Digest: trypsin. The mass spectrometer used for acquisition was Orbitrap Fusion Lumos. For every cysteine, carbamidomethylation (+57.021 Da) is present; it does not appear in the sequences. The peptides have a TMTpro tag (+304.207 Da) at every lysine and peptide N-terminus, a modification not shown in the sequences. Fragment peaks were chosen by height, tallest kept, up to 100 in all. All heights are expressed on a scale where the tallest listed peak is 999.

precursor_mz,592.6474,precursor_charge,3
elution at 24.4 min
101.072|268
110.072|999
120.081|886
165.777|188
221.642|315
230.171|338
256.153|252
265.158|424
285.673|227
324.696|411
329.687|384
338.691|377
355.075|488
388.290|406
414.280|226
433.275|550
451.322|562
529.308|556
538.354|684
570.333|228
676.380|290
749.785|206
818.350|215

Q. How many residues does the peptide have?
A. 10 amino acid residues.

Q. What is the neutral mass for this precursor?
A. 1774.920 Da, the result of (m/z minus 1.00728) times 3.

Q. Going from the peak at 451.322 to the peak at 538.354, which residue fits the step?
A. The peaks are 87.032 apart, matching serine (S) with residue mass 87.032.

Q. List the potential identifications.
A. HSFMESSQSK (confidence 99%)

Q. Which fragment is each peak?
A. 451.322 = y(1), 538.354 = y(2), 221.642 = b(1)^2+, 529.308 = b(2), 265.158 = b(2)^2+, 676.380 = b(3), 338.691 = b(3)^2+, 256.153 = b(2)-H2O^2+, 329.687 = b(3)-H2O^2+, 414.280 = a(1), 101.072 = imm(Q), 110.072 = imm(H), 120.081 = imm(F)

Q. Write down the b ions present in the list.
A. b1, b2 and b3.